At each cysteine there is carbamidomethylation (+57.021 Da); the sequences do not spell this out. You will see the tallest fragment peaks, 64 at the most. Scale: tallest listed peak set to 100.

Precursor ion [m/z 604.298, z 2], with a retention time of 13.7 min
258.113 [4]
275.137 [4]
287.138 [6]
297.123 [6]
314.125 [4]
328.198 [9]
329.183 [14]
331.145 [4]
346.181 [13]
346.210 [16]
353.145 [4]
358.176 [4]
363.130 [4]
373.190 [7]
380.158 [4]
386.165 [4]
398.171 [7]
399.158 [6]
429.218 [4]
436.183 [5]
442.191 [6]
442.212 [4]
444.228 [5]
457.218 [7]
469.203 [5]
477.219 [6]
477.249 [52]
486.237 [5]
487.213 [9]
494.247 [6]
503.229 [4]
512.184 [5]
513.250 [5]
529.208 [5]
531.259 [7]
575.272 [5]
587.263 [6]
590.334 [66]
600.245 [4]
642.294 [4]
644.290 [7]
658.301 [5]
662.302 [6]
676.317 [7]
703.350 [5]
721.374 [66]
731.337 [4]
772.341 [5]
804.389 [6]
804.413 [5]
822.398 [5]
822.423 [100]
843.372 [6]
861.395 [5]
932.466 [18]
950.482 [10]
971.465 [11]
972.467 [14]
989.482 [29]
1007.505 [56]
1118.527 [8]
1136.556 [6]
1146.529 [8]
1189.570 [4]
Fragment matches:
| m/z | ion |
|---|---|
| 258.11 | b3 |
| 287.14 | GQT internal |
| 328.20 | y3-H2O |
| 329.18 | y3-NH3 |
| 331.15 | MQA internal |
| 346.18 | TML internal |
| 346.21 | y3 |
| 358.18 | a4 |
| 373.19 | LMQ internal |
| 386.17 | b4 |
| 444.23 | LMQA internal |
| 469.20 | b5-H2O |
| 477.22 | TMLM internal |
| 477.25 | y4 |
| 487.21 | b5 |
| 590.33 | y5 |
| 600.25 | b6-H2O |
| 703.35 | a7 |
| 721.37 | y6 |
| 731.34 | b7 |
| 804.41 | y7-H2O |
| 822.42 | y7 |
| 932.47 | y8-H2O |
| 950.48 | y8 |
| 989.48 | y9-H2O |
| 1007.51 | y9 |
| 1118.53 | y10-H2O |
| 1136.56 | y10 |
Candidate peptides:
* AEGQTMLMQAK, probability 0.99
Modifications: none; Calculated monoisotopic mass: 1206.5737 Da; Cleavages seen: 8 of 10; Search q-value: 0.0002

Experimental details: The digesting enzyme was trypsin. The mass spectrometer was timsTOF Pro.